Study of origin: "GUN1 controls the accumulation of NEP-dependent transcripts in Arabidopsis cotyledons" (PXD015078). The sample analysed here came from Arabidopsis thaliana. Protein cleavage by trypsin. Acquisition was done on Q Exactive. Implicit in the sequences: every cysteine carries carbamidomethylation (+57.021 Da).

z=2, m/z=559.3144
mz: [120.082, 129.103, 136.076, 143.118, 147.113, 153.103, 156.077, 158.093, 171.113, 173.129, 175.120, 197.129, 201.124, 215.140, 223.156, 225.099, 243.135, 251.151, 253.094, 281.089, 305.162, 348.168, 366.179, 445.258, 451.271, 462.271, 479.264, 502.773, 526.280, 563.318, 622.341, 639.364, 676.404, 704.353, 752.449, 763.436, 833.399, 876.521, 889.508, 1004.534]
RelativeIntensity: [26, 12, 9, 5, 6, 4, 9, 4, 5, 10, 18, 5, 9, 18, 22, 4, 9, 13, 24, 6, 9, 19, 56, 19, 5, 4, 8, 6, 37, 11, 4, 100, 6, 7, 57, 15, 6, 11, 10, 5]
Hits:
  IDHILGFFR (secure)
Modifications: none
Chemical formula: C54H80N14O12
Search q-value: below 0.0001
Explained peaks: 120.08 [F immonium], 143.12 [int(LG-CO)], 158.09 [y1-NH3], 171.11 [int(LG)], 175.12 [y1], 201.12 [a2], 223.16 [int(HI-CO)], 225.10 [int(DH-CO)], 251.15 [int(HI)], 253.09 [int(DH)], 305.16 [y2-NH3], 348.17 [b3-H2O], 366.18 [b3], 445.26 [y7^2+], 451.27 [a4], 479.26 [b4], 502.77 [y8^2+], 526.28 [y4], 622.34 [y5-NH3], 639.36 [y5], 752.45 [y6], 889.51 [y7], 1004.53 [y8]